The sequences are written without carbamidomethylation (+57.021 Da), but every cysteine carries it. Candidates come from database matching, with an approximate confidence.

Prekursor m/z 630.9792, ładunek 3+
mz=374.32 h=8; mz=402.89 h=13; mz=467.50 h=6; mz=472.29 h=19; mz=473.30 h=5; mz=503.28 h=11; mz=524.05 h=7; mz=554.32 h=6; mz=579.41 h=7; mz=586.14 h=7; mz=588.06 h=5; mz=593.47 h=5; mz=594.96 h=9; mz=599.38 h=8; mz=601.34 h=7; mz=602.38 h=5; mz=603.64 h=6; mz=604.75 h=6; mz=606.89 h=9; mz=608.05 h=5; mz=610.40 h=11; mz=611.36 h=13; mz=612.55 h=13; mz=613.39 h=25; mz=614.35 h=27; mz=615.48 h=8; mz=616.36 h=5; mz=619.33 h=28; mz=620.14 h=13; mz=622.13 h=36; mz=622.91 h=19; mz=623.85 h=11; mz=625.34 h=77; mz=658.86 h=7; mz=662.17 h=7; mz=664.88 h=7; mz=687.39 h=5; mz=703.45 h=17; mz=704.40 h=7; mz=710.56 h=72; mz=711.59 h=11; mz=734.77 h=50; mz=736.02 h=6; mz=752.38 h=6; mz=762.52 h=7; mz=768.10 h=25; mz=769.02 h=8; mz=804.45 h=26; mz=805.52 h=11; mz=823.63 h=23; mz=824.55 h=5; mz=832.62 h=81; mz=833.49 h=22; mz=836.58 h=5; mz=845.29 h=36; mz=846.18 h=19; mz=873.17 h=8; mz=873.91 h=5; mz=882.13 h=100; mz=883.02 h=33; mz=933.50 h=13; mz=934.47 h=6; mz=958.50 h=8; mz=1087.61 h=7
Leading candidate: KVEDGVGCLETAEEAKR
Reliability: confident
Mods: only the fixed ones
Molecular formula: C77H131N23O30S
Monoisotopic mass: 1889.9153 Da
Precursor error: +0.3 ppm
Backbone bonds with an ion: 10 of 16
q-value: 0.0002
From protein: Myosin-9 (MYH9, F6X485)
Precursor neutral mass: 1889.916 Da
Stretches of unproven order: G5-C8, A12-E13, A15-R17
Matched peaks:
mz=374.32 h=8 annotation=y3; mz=402.89 h=13 annotation=y7++ or y10+++; mz=467.50 h=6 annotation=y8++; mz=472.29 h=19 annotation=b4; mz=473.30 h=5 annotation=b4 isotope; mz=503.28 h=11 annotation=y4; mz=524.05 h=7 annotation=y9++; mz=554.32 h=6 annotation=n/a; mz=579.41 h=7 annotation=n/a; mz=586.14 h=7 annotation=n/a; mz=588.06 h=5 annotation=n/a; mz=593.47 h=5 annotation=n/a; mz=594.96 h=9 annotation=b11++ or y10-H2O++; mz=599.38 h=8 annotation=n/a; mz=601.34 h=7 annotation=n/a; mz=602.38 h=5 annotation=n/a; mz=603.64 h=6 annotation=n/a; mz=604.75 h=6 annotation=n/a; mz=606.89 h=9 annotation=n/a; mz=608.05 h=5 annotation=n/a; mz=610.40 h=11 annotation=b6-H2O; mz=611.36 h=13 annotation=b6-NH3; mz=612.55 h=13 annotation=n/a; mz=613.39 h=25 annotation=n/a; mz=614.35 h=27 annotation=y5-H2O; mz=615.48 h=8 annotation=y5-H2O isotope; mz=616.36 h=5 annotation=n/a; mz=619.33 h=28 annotation=n/a; mz=620.14 h=13 annotation=n/a; mz=622.13 h=36 annotation=n/a; mz=622.91 h=19 annotation=n/a; mz=623.85 h=11 annotation=n/a; mz=625.34 h=77 annotation=p-H2O+++; mz=658.86 h=7 annotation=n/a; mz=662.17 h=7 annotation=n/a; mz=664.88 h=7 annotation=n/a; mz=687.39 h=5 annotation=n/a; mz=703.45 h=17 annotation=y6; mz=704.40 h=7 annotation=y6 isotope; mz=710.56 h=72 annotation=y13++; mz=711.59 h=11 annotation=n/a; mz=734.77 h=50 annotation=n/a; mz=736.02 h=6 annotation=n/a; mz=752.38 h=6 annotation=n/a; mz=762.52 h=7 annotation=n/a; mz=768.10 h=25 annotation=y14++; mz=769.02 h=8 annotation=n/a; mz=804.45 h=26 annotation=y7; mz=805.52 h=11 annotation=y7 isotope; mz=823.63 h=23 annotation=n/a; mz=824.55 h=5 annotation=n/a; mz=832.62 h=81 annotation=y15++; mz=833.49 h=22 annotation=n/a; mz=836.58 h=5 annotation=n/a; mz=845.29 h=36 annotation=b8; mz=846.18 h=19 annotation=b8 isotope; mz=873.17 h=8 annotation=n/a; mz=873.91 h=5 annotation=n/a; mz=882.13 h=100 annotation=y16++; mz=883.02 h=33 annotation=n/a; mz=933.50 h=13 annotation=y8; mz=934.47 h=6 annotation=y8 isotope; mz=958.50 h=8 annotation=b9; mz=1087.61 h=7 annotation=b10

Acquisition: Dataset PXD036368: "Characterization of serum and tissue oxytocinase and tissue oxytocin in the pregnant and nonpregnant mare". The specimen is from Equus caballus. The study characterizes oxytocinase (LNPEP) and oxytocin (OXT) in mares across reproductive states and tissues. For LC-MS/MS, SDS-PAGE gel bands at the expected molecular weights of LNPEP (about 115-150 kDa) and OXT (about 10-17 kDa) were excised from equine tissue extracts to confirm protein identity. Protein cleavage by trypsin. Measured on Orbitrap Fusion. Fragment tolerance: 0.5 m/z.